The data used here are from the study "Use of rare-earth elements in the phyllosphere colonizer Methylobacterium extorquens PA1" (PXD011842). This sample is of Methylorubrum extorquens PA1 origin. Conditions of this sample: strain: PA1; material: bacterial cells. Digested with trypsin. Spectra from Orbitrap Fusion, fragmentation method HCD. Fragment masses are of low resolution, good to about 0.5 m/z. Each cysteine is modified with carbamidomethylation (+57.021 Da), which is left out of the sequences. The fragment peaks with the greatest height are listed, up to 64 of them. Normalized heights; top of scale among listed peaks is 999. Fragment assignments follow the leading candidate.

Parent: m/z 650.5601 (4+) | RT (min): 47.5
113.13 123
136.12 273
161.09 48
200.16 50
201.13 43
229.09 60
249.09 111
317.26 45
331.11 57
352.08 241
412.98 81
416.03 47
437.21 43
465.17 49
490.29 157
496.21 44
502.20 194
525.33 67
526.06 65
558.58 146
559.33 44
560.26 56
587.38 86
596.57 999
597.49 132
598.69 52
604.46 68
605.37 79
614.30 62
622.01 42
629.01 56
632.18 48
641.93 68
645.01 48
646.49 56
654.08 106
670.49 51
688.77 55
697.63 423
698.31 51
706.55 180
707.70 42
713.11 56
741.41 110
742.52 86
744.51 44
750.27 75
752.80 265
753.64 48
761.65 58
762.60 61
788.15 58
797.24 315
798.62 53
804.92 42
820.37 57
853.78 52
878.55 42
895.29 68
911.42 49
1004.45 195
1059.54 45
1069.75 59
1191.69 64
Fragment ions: imm. Y at 136.12 | a2+ at 161.09 | y3+ at 317.26 | b3+ at 352.08 | b4+ at 465.17 | y9++ at 490.29 | y6-NH3+ at 587.38 | y11++ at 596.57 | y6+ at 604.46 | b6-H2O+ at 632.18 | y12++ at 654.08 | y13++ at 697.63 | y20-H2O+++ at 706.55 | y7+ at 741.41 | y15++ at 797.24 | y8+ at 878.55 | y19++ at 1004.45 | y11+ at 1191.69
Best match: GMYIQGEDIAQSDPDTHHVTSGLK
Match confidence: near certain, 99%
Formula: C110H171N31O40S
Precursor error: +3.6 ppm
Residues whose order the peaks leave open: G1-Y3, G6-I9, A10-Q11, P14-D15, V19-S21, G22-K24